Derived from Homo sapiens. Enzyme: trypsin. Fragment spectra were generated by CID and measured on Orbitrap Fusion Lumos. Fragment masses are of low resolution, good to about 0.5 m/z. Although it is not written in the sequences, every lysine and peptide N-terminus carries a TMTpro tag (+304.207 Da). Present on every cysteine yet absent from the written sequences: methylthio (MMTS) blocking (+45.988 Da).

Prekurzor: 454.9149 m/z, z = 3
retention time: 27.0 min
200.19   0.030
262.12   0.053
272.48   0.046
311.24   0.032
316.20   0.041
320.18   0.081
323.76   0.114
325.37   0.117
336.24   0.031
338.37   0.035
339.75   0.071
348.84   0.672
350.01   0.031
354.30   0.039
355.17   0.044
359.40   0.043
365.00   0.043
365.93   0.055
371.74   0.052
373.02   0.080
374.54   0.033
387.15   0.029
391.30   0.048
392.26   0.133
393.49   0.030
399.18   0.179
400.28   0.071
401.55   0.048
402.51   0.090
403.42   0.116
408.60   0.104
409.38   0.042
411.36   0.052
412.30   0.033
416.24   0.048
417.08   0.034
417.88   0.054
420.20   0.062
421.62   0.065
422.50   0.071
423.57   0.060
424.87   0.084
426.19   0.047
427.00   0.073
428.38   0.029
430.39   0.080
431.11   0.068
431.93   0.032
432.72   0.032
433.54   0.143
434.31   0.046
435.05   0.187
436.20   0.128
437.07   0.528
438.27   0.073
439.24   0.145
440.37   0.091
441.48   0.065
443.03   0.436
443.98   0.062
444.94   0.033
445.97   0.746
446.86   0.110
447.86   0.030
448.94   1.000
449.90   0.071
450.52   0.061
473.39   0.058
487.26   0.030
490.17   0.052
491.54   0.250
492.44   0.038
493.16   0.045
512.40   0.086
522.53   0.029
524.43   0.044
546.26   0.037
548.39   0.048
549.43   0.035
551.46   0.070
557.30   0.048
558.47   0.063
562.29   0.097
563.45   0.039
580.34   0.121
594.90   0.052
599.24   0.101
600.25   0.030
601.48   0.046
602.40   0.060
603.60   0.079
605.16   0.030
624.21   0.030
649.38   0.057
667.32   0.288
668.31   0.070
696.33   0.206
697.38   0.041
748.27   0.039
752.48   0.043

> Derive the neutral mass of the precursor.
Applying (m/z − 1.00728) × 3 yields 1361.723 Da.

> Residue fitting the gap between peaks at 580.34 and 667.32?
Gap of 86.98 observed, consistent with residue mass 87.03 for serine (S).

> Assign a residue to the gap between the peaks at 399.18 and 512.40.
The spacing of 113.22 matches leucine or isoleucine (L/I), whose residue mass is 113.08.

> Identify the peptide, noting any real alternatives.
STSSPSLHSR, 99%

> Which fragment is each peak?
262.12 -> y2; 348.84 -> y6^2; 392.26 -> b1 or y7^2; 399.18 -> y3; 448.94 -> precursor-H2O^3; 512.40 -> y4; 562.29 -> b3-H2O; 563.45 -> b3-H2O M+1; 580.34 -> b3; 599.24 -> y5; 600.25 -> y5 M+1; 667.32 -> b4; 668.31 -> b4 M+1; 696.33 -> y6; 697.38 -> y6 M+1

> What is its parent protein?
Anaphase-promoting complex subunit 1 (ANAPC1, Q9H1A4), residues 331 to 340.

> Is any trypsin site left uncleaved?
There are none.